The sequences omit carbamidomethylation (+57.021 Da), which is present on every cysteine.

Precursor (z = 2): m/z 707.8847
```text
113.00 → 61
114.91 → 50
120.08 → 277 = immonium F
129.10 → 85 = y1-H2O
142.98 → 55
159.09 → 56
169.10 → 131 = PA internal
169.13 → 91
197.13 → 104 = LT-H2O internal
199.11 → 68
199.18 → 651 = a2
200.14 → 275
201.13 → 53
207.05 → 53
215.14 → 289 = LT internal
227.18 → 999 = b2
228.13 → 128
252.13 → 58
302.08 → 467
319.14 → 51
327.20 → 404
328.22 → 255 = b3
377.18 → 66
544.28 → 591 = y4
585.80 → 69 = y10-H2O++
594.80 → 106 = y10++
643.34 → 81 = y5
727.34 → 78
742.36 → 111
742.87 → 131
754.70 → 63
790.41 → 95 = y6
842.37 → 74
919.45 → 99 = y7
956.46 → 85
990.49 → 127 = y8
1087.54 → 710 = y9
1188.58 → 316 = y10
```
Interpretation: ILTPAEFVYFSK (99%)
Modified residues: none | Molecular formula: C70H103N13O18 | Calculated mass: 1413.7544 Da | Matched intensity: 67% | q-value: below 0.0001 | Measured neutral mass: 1413.755 Da

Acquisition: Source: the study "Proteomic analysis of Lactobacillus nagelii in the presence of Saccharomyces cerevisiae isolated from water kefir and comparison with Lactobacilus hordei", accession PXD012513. Label-free proteomics of water kefir lactic acid bacteria (Lactobacillus nagelii and Lactobacillus hordei) grown alone or in co-culture with Saccharomyces cerevisiae, to predict metabolic exchange between bacteria and yeast. Cultures were grown in water kefir medium for 10 h in triplicate; this dataset holds a single-culture L. hordei run. The sample: organism: Liquorilactobacillus hordei; strain: TMW 1.1822; material: whole culture cells; treatment: none (single culture); time: 10 hour; medium: water kefir medium. Digestion: trypsin. Instrument: Q Exactive HF; fragmentation: HCD.